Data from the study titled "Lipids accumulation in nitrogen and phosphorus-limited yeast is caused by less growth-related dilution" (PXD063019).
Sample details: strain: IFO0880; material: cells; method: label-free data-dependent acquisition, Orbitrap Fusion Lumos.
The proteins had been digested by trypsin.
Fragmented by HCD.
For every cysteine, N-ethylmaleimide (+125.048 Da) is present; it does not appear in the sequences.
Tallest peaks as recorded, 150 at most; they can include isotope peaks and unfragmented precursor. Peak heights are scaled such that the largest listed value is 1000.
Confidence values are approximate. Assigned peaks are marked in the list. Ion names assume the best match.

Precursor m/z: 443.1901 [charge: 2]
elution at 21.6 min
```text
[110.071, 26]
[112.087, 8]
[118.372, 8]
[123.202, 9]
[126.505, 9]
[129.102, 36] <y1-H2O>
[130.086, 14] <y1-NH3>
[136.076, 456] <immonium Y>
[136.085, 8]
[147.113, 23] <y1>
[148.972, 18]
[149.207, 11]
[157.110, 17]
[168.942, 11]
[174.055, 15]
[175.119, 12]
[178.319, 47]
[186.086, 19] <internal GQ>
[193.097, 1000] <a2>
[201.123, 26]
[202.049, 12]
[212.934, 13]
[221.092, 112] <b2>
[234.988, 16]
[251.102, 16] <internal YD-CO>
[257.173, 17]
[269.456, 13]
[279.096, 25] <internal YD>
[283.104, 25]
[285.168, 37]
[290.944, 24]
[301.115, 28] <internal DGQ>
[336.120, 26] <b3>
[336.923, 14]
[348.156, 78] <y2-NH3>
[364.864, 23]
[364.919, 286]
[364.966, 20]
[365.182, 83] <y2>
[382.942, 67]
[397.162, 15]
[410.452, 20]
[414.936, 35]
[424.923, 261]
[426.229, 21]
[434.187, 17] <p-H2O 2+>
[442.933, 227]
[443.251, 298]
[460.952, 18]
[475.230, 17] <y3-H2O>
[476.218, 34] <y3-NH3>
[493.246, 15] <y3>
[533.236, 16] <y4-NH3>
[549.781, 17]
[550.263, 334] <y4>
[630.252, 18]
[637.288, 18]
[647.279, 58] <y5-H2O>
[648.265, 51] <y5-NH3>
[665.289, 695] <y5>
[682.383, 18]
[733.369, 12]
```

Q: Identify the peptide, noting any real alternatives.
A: GYDGQW(+31.99)K [90%]

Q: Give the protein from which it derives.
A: isocitrate dehydrogenase (NADP(+)) (Rt10032_c14g5356, A0A511KLT1, Rhodotorula toruloides), residues 324 to 330 (other genes whose proteins hold it: 3).